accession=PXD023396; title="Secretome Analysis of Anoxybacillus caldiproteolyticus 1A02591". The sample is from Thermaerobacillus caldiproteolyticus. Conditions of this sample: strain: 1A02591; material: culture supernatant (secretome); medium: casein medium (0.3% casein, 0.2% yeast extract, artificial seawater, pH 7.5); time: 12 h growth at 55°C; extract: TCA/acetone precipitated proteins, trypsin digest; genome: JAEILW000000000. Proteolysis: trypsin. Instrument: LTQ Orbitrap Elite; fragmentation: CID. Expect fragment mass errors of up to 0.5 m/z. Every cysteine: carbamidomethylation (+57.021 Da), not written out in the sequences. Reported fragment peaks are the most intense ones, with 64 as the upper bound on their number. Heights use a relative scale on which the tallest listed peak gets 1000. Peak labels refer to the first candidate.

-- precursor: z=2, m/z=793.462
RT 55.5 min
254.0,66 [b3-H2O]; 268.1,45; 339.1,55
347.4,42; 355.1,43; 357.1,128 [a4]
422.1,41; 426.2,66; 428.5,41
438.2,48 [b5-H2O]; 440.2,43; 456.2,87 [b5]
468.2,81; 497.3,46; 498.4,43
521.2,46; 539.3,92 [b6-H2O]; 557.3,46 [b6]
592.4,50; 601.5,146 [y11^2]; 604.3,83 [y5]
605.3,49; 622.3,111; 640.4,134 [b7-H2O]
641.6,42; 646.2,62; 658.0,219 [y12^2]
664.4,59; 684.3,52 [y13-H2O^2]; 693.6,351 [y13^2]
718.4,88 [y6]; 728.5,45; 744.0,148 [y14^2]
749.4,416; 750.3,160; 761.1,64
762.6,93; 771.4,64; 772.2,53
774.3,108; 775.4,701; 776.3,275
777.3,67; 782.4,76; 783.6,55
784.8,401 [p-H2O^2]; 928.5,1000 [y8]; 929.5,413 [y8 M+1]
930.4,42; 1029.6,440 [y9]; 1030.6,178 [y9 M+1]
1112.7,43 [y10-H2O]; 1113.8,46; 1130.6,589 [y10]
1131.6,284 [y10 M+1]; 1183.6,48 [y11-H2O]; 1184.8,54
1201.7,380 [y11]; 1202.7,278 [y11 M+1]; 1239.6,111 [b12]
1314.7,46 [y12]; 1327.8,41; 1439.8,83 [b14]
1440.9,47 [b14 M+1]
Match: VTALATTPINKESLK
Conf.: very strong, 99%
Elemental formula: C70H124N18O23; Calculated mass: 1584.9087 Da; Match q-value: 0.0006; Taxon: Thermaerobacillus caldiproteolyticus; Measured neutral mass: 1584.909 Da